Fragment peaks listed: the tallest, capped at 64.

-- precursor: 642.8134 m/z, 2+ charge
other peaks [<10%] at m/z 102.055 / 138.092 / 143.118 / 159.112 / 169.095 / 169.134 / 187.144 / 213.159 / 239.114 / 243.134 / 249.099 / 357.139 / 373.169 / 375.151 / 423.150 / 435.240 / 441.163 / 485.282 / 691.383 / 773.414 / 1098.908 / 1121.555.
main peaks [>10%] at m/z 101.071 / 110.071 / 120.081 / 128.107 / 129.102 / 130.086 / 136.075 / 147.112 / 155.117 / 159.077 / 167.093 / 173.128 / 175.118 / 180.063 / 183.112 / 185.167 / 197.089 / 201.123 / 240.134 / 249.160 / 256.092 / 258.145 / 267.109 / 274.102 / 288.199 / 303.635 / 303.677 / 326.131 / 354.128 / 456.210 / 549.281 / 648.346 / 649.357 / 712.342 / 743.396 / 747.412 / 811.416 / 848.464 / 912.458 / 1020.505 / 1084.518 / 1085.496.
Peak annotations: 175.118 y1 +R | 288.199 y2 +L | 435.240 y3 +M(ox) | 549.281 y4 +N | 712.342 y5 +Y | 811.416 y6 +V | 912.458 y7 +T | 1084.518 y9 +GD | 201.123 b2 +VT | 258.145 b3 +G | 373.169 b4 +D | 485.282 y4-CH4SO | 648.346 y5-CH4SO | 747.412 y6-CH4SO | 848.464 y7-CH4SO | 1020.505 y9-CH4SO | 1121.555 y10-CH4SO | 183.112 b2-H2O | 240.134 b3-H2O | 456.210 b5-H2O | 173.128 a2 | 256.092 internal-TGD-H2O | 274.102 internal-TGD | 375.151 internal-TGDT | 136.075 immonium Y
Plausible peptides:
1) VTGDTVYNM(ox)LR (prob. 99%)
Modifications: oxidation on M9; Organism: Homo sapiens; Observed mass: 1283.612 Da; Residues the ladder does not order: V1-T2

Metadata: Organisms in this study: Caenorhabditis elegans and Homo sapiens. Protease for the digest: trypsin. Fragmentation by HCD; spectra measured on Q Exactive HF.